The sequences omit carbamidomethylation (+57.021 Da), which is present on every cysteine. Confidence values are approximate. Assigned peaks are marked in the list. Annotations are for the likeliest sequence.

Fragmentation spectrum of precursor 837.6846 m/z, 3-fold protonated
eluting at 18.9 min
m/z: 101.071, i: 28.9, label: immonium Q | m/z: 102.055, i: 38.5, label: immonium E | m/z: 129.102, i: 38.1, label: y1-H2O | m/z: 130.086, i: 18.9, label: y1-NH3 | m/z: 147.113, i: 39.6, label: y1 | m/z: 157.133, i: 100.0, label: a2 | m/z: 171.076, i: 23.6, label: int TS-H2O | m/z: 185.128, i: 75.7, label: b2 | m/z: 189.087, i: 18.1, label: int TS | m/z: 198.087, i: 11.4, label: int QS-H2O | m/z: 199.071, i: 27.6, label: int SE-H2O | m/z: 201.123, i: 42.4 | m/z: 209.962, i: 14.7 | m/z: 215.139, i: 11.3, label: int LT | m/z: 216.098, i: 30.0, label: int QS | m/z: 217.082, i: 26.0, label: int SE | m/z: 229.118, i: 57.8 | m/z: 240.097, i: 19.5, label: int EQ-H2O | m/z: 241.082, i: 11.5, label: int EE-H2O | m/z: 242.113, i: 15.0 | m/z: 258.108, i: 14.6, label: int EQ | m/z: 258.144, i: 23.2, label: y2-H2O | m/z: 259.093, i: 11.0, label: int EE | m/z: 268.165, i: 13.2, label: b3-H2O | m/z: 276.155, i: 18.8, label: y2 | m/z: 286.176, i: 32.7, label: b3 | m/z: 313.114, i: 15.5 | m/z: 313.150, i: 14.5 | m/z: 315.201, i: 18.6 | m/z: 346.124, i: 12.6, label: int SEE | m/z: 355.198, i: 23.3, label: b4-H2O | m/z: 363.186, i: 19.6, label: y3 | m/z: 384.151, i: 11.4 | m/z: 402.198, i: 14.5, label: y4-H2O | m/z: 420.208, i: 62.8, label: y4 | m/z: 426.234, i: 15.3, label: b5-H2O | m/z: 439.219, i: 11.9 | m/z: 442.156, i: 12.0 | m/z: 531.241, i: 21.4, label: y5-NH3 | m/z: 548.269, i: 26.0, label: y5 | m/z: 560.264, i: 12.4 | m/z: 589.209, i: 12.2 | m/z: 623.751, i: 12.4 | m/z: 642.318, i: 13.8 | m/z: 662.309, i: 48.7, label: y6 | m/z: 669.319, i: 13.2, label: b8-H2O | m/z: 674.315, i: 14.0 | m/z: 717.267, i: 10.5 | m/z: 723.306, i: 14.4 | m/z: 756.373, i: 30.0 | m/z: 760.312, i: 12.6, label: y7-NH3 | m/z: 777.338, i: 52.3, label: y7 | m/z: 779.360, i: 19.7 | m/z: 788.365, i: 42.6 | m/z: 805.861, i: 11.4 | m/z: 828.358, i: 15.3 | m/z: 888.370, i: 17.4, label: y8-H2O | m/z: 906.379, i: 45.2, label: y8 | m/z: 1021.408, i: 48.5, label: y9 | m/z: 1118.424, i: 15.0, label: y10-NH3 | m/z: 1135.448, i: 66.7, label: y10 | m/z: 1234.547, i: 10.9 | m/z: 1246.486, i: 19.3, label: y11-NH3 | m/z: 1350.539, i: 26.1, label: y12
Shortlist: {"ALTSADGASEEQSQNDEDNQGSEK picked at isotope +1": "90%"}
Matched intensity: 73% | Source protein: Small ribosomal subunit protein mS27 (MRPS27, Q92552) | Location: 289-312 | Taxon: Homo sapiens | Residues whose order the peaks leave open: A1-L2, S4-Q12, S13-Q14

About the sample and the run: Biological source: Homo sapiens. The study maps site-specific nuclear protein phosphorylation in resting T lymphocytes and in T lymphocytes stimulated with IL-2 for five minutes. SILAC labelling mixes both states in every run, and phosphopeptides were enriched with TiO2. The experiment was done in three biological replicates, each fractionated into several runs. Sample details: material: T lymphocyte nuclei; extract: TiO2 phosphopeptide enrichment; silac mix: resting vs IL-2 stimulated 5 min. The enzyme used for digestion was trypsin. Fragmentation type: HCD.